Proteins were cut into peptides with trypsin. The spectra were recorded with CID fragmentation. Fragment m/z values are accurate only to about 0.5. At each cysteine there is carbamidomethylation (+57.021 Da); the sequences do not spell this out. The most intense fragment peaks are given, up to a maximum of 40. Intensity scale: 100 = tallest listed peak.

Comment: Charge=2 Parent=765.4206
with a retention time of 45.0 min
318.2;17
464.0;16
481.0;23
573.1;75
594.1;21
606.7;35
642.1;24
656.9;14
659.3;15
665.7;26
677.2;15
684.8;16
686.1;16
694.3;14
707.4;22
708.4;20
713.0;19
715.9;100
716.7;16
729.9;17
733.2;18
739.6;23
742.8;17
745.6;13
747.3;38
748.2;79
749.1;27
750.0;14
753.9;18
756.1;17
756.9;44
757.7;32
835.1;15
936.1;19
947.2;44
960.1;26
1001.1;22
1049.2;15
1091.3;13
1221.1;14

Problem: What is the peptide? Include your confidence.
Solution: VPLEQQQLLYNGK
Confidence: 99%

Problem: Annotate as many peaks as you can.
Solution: y3 318.2; y4-NH3 464.0; y4 481.0; y5 594.1; b6-H2O 677.2; y6 707.4; y12++ 715.9; precursor-H2O++ 756.1; y7 835.1; b8 936.1; b9 1049.2; y9 1091.3

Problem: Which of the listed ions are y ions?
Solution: y3, y4, y5, y6, y7, y9 and y12.

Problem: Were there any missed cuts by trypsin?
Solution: None.

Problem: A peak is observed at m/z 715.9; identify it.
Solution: The signal at m/z 715.9 is annotated y12++: the last 12 residues (PLEQQQLLYNGK), charge 2+.

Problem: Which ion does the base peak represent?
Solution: The m/z 715.9 peak is y12++, meaning the last 12 residues (PLEQQQLLYNGK), charge 2+.